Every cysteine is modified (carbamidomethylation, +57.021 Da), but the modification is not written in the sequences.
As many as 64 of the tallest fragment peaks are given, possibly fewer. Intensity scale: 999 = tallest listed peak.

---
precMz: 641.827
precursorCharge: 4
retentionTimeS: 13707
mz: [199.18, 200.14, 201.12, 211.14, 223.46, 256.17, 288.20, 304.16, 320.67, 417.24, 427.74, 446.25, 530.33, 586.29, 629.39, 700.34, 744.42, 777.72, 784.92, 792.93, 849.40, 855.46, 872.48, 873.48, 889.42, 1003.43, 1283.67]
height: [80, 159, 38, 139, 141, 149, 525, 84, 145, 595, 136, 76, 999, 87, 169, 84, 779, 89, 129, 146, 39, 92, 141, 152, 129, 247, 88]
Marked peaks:
y2 +LR 288.20
y3 +E 417.24
y4 +L 530.33
y5 +V 629.39
y6 +D 744.42
y7 +Q 872.48
b3 +AAL 256.17
b12 1283.67
y7-NH3 855.46
y7-H2O²⁺ 427.74
y7 isotope 873.48
Best hit: AALWLEGRESGLYDMQDVLELR
Confidence: fairly high, 90%
Alternative assignments: none in contention
Modified residues: none | Chemical formula: C113H178N30O36S | Calculated monoisotopic mass: 2563.2741 Da | Matched intensity: 68% | Bonds covered: 8 of 21 | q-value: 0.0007 | Source protein: 4-hydroxy-tetrahydrodipicolinate reductase (dapB, A0A1B2FCY2) | Residues: 247-268 | Species: Pseudomonas putida | Measured neutral mass: 2563.279 Da | Order not fixed by the main ion series: A1-L3, W4-L12, Y13-M15, L21-R22

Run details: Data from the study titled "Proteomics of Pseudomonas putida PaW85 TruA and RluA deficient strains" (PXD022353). Sample origin: Pseudomonas putida KT2440. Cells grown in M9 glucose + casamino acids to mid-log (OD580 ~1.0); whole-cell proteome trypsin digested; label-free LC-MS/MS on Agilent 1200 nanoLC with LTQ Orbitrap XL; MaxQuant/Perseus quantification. Conditions of this sample: strain: PaW85 (KT2440 isogenic); material: whole cells; genotype: truA deletion; medium: M9 glucose + casamino acids; time: mid-log phase. Proteolytic enzyme: trypsin. MS used: LTQ Orbitrap XL.